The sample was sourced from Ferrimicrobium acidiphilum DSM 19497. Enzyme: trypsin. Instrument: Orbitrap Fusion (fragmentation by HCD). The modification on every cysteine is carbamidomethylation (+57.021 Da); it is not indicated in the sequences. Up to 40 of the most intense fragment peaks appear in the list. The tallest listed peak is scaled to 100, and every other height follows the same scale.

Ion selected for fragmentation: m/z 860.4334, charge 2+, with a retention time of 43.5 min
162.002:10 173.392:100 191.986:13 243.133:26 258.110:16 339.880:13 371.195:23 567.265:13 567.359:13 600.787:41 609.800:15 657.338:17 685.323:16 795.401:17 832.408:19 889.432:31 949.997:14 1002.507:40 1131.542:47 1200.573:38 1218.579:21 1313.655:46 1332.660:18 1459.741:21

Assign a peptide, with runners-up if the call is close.
TLHDAFFGIESIQEI
Confidence: confident

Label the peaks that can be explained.
  243.133 y2-H2O+
  258.110 QE internal
  371.195 y3-H2O+
  600.787 b11-H2O++
  609.800 b11++
  657.338 b12-H2O++
  685.323 b6+
  832.408 b7+
  889.432 b8+
  1002.507 b9+
  1131.542 b10+
  1200.573 b11-H2O+
  1218.579 b11+
  1313.655 b12-H2O+
  1459.741 b13+

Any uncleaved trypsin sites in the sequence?
No site was missed.

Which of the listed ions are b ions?
b6, b7, b8, b9, b10, b11 and b13.

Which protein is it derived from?
High-affinity branched-chain amino acid transport ATP-binding protein LivF (livF4, A0A0D8FT04), residues 227 to 241.